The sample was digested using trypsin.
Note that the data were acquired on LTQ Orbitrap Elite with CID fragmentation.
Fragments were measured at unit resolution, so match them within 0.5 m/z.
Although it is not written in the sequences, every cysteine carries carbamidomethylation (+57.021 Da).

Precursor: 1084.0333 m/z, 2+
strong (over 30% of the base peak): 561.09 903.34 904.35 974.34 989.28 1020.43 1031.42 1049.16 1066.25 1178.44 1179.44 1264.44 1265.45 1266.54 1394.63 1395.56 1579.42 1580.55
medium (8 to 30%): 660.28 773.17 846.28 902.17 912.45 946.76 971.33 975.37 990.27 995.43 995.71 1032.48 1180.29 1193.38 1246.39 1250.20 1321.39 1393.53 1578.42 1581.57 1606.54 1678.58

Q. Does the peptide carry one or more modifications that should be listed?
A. No, none.

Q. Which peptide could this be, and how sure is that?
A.
#1 GVDMLAWESFGAGWVTDVVK (very strong, 99%)

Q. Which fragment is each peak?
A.
561.09 → y5
660.28 → y6
846.28 → y7
903.34 → y8
974.34 → y9
1031.42 → y10
1178.44 → y11
1265.45 → y12
1394.63 → y13
773.17 → b7
902.17 → b8
989.28 → b9
1193.38 → b11
1264.44 → b12
1321.39 → b13
1606.54 → b15
971.33 → b9-H2O
1246.39 → b12-H2O
904.35 → y8 13C
975.37 → y9 13C
990.27 → b9 13C
1032.48 → y10 13C
1179.44 → y11 13C
1266.54 → y12 13C
1395.56 → y13 13C

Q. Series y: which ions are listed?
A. y5, y6, y7, y8, y9, y10, y11, y12 and y13.